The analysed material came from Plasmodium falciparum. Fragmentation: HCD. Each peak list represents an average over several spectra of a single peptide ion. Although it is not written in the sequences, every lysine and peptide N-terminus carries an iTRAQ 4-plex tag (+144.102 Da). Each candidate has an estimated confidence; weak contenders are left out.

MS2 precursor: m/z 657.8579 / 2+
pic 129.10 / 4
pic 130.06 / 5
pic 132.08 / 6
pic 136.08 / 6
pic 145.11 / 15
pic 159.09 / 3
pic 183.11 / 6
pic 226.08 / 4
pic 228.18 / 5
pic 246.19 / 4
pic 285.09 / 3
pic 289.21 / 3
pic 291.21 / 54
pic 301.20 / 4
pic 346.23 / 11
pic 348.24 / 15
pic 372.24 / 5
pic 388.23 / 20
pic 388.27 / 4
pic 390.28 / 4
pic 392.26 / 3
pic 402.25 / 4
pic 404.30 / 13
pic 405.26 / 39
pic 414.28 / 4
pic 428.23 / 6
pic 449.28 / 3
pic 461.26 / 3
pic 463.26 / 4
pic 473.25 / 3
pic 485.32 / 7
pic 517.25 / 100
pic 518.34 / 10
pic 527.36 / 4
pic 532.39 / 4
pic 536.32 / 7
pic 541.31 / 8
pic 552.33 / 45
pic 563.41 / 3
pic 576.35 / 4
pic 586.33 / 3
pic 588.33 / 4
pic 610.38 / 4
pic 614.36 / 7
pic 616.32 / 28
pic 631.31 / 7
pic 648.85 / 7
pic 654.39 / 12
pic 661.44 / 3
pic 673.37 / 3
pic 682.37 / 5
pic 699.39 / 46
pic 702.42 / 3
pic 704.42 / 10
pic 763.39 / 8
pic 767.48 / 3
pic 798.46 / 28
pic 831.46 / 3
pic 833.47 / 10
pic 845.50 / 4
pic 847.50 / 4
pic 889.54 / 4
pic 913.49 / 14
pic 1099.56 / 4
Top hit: AWDVFFNK
Certainty: confident, 99%
Mods: only the fixed ones
Calculated monoisotopic mass: 1313.7012 Da
Explained intensity: 62%
Cleavages seen: 7 of 7
Order taken from the database: none
Assignments:
145.11: whole tag
159.09: Imm-W
291.21: y1
388.23: y2-NH3
405.26: y2
517.25: b3
552.33: y3
588.33: a4
616.32: b4
648.85: precursor-H2O^2+
682.37: y4-NH3
699.39: y4
763.39: b5
798.46: y5
913.49: y6
1099.56: y7